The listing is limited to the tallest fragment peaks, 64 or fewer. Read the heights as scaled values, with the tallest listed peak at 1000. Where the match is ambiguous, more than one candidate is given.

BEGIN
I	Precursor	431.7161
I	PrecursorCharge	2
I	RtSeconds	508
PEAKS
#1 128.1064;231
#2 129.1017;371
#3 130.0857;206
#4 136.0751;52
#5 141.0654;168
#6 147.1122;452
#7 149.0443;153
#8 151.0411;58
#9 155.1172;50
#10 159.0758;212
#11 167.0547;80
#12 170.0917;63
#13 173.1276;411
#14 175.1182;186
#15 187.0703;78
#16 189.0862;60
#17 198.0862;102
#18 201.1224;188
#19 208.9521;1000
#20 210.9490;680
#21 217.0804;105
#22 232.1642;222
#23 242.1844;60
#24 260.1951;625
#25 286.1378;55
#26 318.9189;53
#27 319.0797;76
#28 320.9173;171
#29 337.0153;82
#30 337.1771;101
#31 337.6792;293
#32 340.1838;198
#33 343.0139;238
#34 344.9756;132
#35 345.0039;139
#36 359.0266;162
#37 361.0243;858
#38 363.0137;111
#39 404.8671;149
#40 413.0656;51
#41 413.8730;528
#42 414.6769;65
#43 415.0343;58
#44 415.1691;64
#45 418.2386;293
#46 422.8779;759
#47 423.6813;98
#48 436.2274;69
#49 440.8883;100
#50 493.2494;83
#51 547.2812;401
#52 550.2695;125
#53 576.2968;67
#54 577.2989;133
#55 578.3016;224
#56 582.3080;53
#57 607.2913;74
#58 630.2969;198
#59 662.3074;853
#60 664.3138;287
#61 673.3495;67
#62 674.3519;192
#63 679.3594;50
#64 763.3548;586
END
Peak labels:
173.1276	a2
175.1182	y1
201.1224	b2
418.2386	y4
547.2812	y5
662.3074	y6
763.3548	y7
Suggested sequence: VTDEGSVR (prob. 0.99)
Elemental formula: C34H59N11O15; Bonds covered: 5 of 7; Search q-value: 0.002; Organism: Mus musculus; Neutral mass: 861.418 Da; Residues the ladder does not order: G5-V7

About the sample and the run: The sample was obtained from Mus musculus. Sample conditions: strain: C57BL/6J; material: quadriceps muscle; extract: multiplexed kinase inhibitor bead enrichment. enzyme=trypsin. Note that the data were acquired on Q Exactive HF with HCD fragmentation.